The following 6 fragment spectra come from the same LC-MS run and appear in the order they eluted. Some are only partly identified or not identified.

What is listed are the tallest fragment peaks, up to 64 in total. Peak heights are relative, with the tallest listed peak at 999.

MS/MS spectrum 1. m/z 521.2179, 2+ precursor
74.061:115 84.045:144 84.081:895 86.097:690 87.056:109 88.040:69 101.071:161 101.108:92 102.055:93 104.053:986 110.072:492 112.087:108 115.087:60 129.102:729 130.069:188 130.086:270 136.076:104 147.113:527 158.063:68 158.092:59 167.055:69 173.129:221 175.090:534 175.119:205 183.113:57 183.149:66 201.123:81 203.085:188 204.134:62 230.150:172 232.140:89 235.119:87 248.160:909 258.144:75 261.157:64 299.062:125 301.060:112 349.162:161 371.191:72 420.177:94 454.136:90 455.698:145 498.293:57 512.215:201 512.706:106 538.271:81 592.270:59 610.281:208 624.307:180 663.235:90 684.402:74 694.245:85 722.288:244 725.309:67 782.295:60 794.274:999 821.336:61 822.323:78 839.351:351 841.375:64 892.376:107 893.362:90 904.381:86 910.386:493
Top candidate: MANDAGPDTK + a sodium ion in place of a proton (+21.982 Da) (site open)
Confidence in the match: 90%
Close rivals: n/a
Annotated peaks: b8+ (794.274), imm. M (104.053), y2+ (248.160), imm. K-NH3 (84.081), y1-H2O+ (129.102), a2+ (175.090), y1+ (147.113), y9+ (910.386), y8+ (839.351), y1-NH3+ (130.086), y6+ (610.281), parent-H2O++ (512.215), b2+ (203.085), y2-H2O+ (230.150), y9++ (455.698), imm. T (74.061), imm. N (87.056), y9-H2O+ (892.376), parent-NH3++ (512.706), y8++ (420.177), imm. K (101.108), y9-NH3+ (893.362), y8-NH3+ (822.323), imm. D (88.040), y7+ (725.309), y8-H2O+ (821.336), y6-H2O+ (592.270)

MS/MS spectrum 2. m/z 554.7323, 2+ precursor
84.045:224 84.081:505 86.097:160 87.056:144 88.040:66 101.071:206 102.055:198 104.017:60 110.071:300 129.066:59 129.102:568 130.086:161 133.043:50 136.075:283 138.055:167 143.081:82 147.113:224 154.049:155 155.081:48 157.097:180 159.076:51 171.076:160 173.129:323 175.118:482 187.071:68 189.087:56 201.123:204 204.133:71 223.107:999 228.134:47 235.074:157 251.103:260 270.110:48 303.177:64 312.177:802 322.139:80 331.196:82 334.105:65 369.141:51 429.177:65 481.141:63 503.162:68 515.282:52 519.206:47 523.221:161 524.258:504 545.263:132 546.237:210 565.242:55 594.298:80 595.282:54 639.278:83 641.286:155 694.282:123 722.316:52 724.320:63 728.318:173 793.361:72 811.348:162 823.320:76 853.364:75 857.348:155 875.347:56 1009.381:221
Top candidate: SYAM(ox)DPDHR picked at isotope +1
Confidence in the match: 99%
Close rivals: n/a
Annotated peaks: a2+ (223.107), y2+ (312.177), y4+ (524.258), y1+ (175.118), imm. H (110.071), imm. Y (136.075), b2+ (251.103), y7+ (857.348), y5+ (639.278), b3+ (322.139), y7-CH4SO+ (793.361), imm. D (88.040), y7++ (429.177), AM(ox)D internal (334.105), y6-CH4SO+ (722.316)

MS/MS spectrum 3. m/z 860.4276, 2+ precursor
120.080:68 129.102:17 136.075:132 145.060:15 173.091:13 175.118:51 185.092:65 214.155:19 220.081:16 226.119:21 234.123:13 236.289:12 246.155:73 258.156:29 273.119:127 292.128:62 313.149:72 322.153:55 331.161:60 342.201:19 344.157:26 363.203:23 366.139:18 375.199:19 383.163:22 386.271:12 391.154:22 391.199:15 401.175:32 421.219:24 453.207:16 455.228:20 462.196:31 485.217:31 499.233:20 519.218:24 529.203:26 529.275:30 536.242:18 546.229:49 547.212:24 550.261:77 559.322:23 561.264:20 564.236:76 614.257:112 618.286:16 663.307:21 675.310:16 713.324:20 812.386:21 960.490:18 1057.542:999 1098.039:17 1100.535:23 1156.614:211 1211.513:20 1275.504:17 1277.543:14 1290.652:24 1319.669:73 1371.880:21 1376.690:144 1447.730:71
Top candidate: SGQAGYVPC(pam)NILAEAR
Confidence in the match: 70%
Close rivals: n/a
Annotated peaks: y9+ (1057.542), y10+ (1156.614), y12+ (1376.690), imm. Y (136.075), b3+ (273.119), b6+ (564.236), y11+ (1319.669), y2+ (246.155), y13+ (1447.730), AGY internal (292.128), y1+ (175.118), b6-H2O+ (546.229), b5+ (401.175), VPC(pam)N internal (485.217), y9++ (529.275), b4+ (344.157), b6-NH3+ (547.212), y5+ (559.322), b5-H2O+ (383.163), b7+ (663.307), PC(pam)NI internal (499.233), y3+ (375.199), a6+ (536.242), y8+ (960.490), b2+ (145.060), AGYV internal (391.199)

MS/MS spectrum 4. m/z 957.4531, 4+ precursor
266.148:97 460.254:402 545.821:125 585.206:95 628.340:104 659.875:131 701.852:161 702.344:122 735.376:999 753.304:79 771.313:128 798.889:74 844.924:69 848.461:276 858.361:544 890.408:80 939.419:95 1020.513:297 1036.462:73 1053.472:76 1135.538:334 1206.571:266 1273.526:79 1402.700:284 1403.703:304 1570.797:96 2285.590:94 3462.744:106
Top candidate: DPPAAENYPPPPAPAPSDSSEPAPAPVADGDIPSQFTR picked at isotope +1
Confidence in the match: 60%
Close rivals: n/a
Annotated peaks: y6+ (735.376), b8+ (858.361), PPPPA internal (460.254), y10+ (1135.538), y13+ M+1 (1403.703), y9+ (1020.513), y13+ (1402.700), y7+ (848.461), y11+ (1206.571), y13++ (701.852), PPA internal (266.148), y15+ (1570.797)

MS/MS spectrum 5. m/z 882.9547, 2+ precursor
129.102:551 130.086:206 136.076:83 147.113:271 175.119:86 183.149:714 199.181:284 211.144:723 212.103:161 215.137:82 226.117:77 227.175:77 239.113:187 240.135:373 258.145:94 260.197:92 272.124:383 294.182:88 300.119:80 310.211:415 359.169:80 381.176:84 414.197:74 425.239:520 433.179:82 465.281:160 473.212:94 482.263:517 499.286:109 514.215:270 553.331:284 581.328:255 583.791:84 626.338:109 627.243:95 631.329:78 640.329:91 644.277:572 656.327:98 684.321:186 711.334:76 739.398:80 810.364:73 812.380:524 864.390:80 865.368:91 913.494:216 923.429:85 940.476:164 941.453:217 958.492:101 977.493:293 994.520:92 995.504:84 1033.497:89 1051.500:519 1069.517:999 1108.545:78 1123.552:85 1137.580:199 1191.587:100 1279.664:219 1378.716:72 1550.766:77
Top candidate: EKPDSVDGLQPLVN(deam)GVP
Confidence in the match: 98%
Close rivals: n/a
Annotated peaks: b10+ (1069.517), PLVN(deam) internal (425.239), b10-H2O+ (1051.500), PLVN(deam)G internal (482.263), PLV internal (310.211), VDG internal (272.124), b2-H2O+ (240.135), PDSVD internal (514.215), PLVN(deam)GV internal (581.328), b12+ (1279.664), b9+ (941.453), b6+ (656.327), b2+ (258.145), b12++ (640.329), b9-H2O+ (923.429), b11++ (583.791), y2+ (215.137), PDS internal (300.119), b12-H2O++ (631.329), b15+ (1550.766), DGLQ internal (414.197), b8-H2O+ (810.364), b13+ (1378.716)

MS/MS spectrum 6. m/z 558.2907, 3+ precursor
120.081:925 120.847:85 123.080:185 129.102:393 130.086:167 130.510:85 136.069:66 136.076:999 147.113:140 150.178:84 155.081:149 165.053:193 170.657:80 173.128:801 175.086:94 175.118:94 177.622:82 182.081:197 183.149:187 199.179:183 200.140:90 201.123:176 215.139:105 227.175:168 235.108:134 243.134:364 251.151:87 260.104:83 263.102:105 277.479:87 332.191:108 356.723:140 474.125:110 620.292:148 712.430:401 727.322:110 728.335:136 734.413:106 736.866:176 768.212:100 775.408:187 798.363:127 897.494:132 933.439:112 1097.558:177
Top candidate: TVDFLEAYPGILGQK with a sodium ion in place of a proton (+21.982 Da) (unlocalised)
Confidence in the match: 90%
Close rivals: n/a
Annotated peaks: imm. Y (136.076), imm. F (120.081), a2+ (173.128), y7+ (712.430), y1-H2O+ (129.102), IL-CO internal (199.179), y10+ (1097.558), y13++ (736.866), b2+ (201.123), IL internal (227.175), y1-NH3+ (130.086), PG internal (155.081), y1+ (147.113), y7++ (356.723), AY internal (235.108), b7+ (798.363), b6+ (727.322), y3+ (332.191), DF internal (263.102)

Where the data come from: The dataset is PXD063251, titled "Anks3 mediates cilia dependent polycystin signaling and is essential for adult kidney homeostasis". The biological material was derived from Mus musculus. Anti-Anks3 immunoprecipitation with Protein G magnetic beads; SDS-PAGE, 75 kDa band excised, in-gel reduction, alkylation and trypsin digestion; nanoACQUITY C18 nanoLC, Orbitrap HCD MS/MS, label-free quantitation, triplicate injections. Experimental condition: strain: Pkd1 flox/flox; Pax8rtTA; TetOCre; material: primary kidney cell culture; extract: anti-Anks3 immunoprecipitate, 75 kDa gel band. Proteolysis: trypsin. Tandem mass spectra were obtained on Q Exactive Plus.